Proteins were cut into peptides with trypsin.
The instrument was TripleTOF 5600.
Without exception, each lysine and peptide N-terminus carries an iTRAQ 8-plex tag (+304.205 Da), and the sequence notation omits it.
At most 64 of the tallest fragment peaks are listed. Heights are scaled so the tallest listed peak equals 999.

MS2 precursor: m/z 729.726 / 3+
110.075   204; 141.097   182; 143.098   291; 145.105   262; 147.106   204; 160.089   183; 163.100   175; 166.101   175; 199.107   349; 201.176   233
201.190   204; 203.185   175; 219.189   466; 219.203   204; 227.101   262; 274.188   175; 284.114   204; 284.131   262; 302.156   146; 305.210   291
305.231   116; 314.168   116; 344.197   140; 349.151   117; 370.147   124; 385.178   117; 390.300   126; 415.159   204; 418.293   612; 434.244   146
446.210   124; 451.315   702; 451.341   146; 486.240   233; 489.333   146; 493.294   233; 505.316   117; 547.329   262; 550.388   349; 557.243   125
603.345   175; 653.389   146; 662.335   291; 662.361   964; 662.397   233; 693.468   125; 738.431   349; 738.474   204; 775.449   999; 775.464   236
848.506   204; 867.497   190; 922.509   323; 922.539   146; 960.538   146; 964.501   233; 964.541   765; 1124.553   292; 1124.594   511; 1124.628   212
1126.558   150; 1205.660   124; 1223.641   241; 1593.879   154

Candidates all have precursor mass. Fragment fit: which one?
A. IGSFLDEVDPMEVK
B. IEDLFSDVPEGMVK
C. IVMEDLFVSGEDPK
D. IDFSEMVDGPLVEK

B, sequence IEDLFSDVPEGMVK. How many b and y ions does each candidate match? 3 for A, 12 for B, 2 for C and 3 for D.

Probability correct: 0.99
Ions assigned: tag ion 305.210, a1 390.300, int. PEGM 415.159, b1 418.293, y5++ 434.244, y1 451.315, b2 547.329, y2 550.388, b3 662.361, y4 738.431, b4 775.449, y5 867.497, b5 922.509, y6 964.541, b7 1124.594, b8 1223.641